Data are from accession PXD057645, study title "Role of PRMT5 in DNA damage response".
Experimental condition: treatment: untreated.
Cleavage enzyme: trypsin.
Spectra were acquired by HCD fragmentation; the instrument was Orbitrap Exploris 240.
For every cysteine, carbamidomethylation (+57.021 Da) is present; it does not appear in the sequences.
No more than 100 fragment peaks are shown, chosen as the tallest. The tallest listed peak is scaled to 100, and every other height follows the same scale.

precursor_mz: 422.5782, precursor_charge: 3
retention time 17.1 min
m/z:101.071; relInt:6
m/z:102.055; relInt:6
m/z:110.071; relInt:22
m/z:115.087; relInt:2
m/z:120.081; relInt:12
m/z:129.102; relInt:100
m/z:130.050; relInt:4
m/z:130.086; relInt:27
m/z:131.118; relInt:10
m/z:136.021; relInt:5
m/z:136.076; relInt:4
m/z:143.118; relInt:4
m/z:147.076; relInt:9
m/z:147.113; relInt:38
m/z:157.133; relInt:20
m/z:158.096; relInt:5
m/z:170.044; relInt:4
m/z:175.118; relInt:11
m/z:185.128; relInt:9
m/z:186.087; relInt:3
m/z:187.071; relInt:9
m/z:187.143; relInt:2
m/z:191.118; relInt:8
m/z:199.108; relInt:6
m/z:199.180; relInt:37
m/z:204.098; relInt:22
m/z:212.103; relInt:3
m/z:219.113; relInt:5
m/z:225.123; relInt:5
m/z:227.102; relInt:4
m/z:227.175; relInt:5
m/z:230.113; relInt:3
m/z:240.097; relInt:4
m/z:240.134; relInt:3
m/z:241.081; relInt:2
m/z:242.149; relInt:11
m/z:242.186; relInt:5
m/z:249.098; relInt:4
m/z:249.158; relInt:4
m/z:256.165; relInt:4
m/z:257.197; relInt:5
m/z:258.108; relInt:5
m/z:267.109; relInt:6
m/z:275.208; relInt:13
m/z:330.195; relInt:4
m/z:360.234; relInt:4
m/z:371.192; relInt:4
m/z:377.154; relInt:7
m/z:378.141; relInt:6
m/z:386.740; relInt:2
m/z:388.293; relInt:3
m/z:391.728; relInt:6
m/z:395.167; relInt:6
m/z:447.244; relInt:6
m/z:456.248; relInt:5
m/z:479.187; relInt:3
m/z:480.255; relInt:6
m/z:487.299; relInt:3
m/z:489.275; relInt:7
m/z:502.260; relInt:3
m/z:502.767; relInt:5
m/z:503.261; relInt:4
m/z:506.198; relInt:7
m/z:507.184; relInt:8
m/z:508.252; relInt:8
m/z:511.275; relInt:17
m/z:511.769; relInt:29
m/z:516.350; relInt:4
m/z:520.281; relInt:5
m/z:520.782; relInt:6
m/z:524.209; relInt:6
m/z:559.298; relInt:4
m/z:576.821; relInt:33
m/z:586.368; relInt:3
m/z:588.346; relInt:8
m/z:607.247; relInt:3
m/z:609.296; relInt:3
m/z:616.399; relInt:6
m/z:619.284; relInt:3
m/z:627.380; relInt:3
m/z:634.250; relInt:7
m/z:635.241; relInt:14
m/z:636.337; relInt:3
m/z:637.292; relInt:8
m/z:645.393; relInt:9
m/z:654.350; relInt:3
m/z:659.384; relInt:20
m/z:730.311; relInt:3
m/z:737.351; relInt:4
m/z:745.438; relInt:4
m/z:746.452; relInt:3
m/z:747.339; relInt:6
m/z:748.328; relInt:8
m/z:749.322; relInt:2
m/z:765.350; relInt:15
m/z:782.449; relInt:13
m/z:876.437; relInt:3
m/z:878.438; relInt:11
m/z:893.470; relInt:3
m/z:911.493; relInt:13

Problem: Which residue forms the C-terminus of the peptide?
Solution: Lysine, written K.

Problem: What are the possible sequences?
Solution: ILQEHEQIKK, probability 99%

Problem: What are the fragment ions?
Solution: 101.071 = imm. Q, 102.055 = imm. E, 110.071 = imm. H, 129.102 = y1-18, 130.086 = y1-17, 147.113 = y1, 199.180 = a2, 227.175 = b2, 257.197 = y2-18, 275.208 = y2, 371.192 = int. LQE, 377.154 = int. QEH-18, 388.293 = y3, 391.728 = y6^2, 395.167 = int. QEH, 447.244 = y7-18^2, 456.248 = y7^2, 508.252 = int. LQEH, 511.275 = y8-18^2, 511.769 = y8-17^2, 516.350 = y4, 520.281 = y8^2, 520.782 = y8^2 13C, 524.209 = int. QEHE, 576.821 = y9^2, 627.380 = y5-18, 645.393 = y5, 782.449 = y6, 878.438 = b7, 911.493 = y7

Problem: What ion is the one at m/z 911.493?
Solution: m/z 911.493 = y7; the last 7 residues (EHEQIKK), charge 1+.